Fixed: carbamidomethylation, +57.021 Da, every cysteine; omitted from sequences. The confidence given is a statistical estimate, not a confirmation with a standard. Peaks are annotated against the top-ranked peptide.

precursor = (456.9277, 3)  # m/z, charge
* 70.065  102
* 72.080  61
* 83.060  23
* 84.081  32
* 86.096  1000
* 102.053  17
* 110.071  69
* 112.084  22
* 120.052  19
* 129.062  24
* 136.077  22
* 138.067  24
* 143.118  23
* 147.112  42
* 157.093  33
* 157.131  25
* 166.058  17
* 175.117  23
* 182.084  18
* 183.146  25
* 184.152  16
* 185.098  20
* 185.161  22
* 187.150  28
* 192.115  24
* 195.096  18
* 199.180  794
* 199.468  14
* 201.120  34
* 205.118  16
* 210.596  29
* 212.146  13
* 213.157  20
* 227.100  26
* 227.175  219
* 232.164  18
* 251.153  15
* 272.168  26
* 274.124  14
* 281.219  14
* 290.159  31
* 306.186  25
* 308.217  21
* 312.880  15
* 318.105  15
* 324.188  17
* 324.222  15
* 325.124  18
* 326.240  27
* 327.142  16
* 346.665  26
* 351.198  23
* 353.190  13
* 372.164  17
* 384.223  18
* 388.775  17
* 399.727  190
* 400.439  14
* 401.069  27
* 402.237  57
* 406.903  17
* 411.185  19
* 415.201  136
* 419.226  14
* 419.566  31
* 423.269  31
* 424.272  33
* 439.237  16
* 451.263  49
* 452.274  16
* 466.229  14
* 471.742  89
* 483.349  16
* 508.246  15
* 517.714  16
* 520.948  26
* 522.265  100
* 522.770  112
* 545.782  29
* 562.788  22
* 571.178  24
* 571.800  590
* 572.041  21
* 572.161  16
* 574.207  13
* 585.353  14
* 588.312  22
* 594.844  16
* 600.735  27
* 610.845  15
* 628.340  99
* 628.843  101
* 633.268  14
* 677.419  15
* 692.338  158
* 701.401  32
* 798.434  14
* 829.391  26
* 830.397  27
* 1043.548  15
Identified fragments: 86.10 is L/I immonium | 199.18 is a2 | 571.80 is y10++ | 227.18 is b2 | 692.34 is y6 | 415.20 is y7++ | 522.77 is y9++ iso1 | 70.07 is P immonium | 628.84 is y11++ iso1 | 522.27 is y9++ | 628.34 is y11++ | 471.74 is y8++ | 110.07 is H immonium | 72.08 is V immonium | 451.26 is internal-VTIH | 830.40 is y7 iso1 | 326.24 is b3 | 829.39 is y7 | 175.12 is y1 | 562.79 is y10-H2O++ | 213.16 is internal-IV | 102.05 is E immonium | 508.25 is y4
Proposed peptides: {"LIVTIHPSFGER": "very strong, 99%"}
PTMs: none
Share of listed intensity explained: 68%
Bond coverage: 8 of 11
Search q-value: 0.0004
Measured neutral mass: 1367.761 Da
Order not fixed by the main ion series: P7-S8, F9-E11

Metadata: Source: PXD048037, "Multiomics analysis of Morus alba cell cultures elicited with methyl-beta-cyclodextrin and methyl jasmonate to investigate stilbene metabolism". The biological material was derived from Morus alba. Experimental condition: material: suspension culture cells; extract: total protein, phenol extraction, tryptic digest. Peptides were generated by digestion with trypsin. Recorded with CID fragmentation (instrument: 6550 iFunnel Q-TOF LC/MS).